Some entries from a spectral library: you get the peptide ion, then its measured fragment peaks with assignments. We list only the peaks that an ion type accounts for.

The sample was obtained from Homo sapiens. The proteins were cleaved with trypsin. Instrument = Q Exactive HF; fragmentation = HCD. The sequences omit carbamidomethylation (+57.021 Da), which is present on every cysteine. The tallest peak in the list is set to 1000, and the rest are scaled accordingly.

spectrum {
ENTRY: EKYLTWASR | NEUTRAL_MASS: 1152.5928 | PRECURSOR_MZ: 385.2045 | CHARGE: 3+
mass/charge & Abund & ion \\
333.188 & 1000 & y3 \\
159.092 & 774 & imm W \\
519.268 & 538 & y4 \\
262.151 & 330 & y2 \\
175.119 & 327 & y1 \\
136.076 & 220 & imm Y \\
240.134 & 184 & b2-H2O \\
403.198 & 181 & b3-H2O \\
251.624 & 167 & y4-NH3++ \\
245.124 & 123 & y2-NH3 \\
158.093 & 121 & y1-NH3 \\
516.280 & 96 & b4-H2O \\
249.160 & 77 & int. YL-CO \\
315.177 & 77 & y3-H2O \\
258.147 & 73 & b2 \\
421.211 & 67 & b3 \\
316.160 & 62 & y3-NH3 \\
620.314 & 59 & y5 \\
260.139 & 58 & y4++ \\
277.154 & 47 & int. YL \\
534.289 & 46 & b4 \\
159.078 & 34 & int. AS \\
309.169 & 33 & b5-H2O++ \\
617.330 & 27 & b5-H2O \\
378.203 & 25 & int. YLT \\
288.134 & 25 & int. TW \\
502.245 & 25 & y4-NH3 \\
}
Conf.: confident